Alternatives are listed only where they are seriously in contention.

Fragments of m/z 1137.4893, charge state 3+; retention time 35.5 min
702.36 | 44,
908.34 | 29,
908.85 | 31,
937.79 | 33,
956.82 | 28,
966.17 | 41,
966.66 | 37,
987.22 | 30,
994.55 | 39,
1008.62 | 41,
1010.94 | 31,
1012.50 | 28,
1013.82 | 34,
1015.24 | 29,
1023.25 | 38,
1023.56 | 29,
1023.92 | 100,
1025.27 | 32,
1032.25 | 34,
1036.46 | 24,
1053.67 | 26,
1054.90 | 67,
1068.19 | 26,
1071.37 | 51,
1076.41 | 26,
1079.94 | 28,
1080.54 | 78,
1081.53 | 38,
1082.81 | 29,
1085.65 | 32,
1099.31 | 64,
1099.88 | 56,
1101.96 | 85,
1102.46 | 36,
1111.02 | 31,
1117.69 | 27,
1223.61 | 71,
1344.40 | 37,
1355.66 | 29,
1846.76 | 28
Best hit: SERSEIGVTDDNNNNNDTSSSSFSGSSSSSSVR 0.60
Observed mass: 3409.446 Da
Explained peaks:
  702.36 b6
  937.79 b17++
  1032.25 b19++
  1054.90 y21++

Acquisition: Source organism: Arabidopsis thaliana. The peptides result from digestion with trypsin. Spectra were recorded on Orbitrap Fusion using CID fragmentation. MS2 resolution: low (0.5 m/z tolerance).